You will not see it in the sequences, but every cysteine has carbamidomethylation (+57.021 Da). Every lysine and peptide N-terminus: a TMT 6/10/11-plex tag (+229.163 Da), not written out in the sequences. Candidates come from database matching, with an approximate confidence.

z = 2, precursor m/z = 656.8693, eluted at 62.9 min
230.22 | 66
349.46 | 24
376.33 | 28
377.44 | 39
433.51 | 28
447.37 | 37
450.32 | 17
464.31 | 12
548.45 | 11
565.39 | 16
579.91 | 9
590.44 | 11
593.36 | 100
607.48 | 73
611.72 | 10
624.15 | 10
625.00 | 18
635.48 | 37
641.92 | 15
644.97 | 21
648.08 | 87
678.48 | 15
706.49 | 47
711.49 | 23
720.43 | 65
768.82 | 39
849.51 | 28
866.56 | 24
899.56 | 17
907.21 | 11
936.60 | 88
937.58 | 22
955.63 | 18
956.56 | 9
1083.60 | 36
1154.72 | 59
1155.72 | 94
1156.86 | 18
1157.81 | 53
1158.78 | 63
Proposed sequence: FSQ[+0.9840]ICAK (prob. 99%)
Mods: deamidation on Q3
Formula: C53[13C]8H99N11[15N]2O16S
Precursor error: -1.7 ppm
Share of listed intensity explained: 51%
Bond coverage: 6 of 6
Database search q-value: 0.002
From protein: ATP synthase F(1) complex subunit epsilon, mitochondrial (Atp5f1e, P56382)
Location: 15-21
Measured neutral mass: 1311.724 Da
Residues the ladder does not order: none
Fragment assignments: y1 at 376.33; y2 at 447.37; y3 at 607.48; y4 at 720.43; y5 at 849.51; y6 at 936.60; b1 at 377.44; b2 at 464.31; b3 at 593.36; b4 at 706.49; b5 at 866.56; b6 at 937.58; y3-NH3 at 590.44; a1 at 349.46; a3 at 565.39; a4 at 678.48; p-H2O^2 at 648.08

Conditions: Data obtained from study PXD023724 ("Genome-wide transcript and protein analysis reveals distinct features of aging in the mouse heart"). Organism(s): Mus musculus. Sample conditions: strain: Diversity Outbred; material: heart; mixed in run: 10 mice of ages 6, 12 and 18 months, both sexes. The peptides come from proteins digested with trypsin. MS2 spectra: CID, acquired on Orbitrap Fusion. MS2 resolution: low (0.5 m/z tolerance).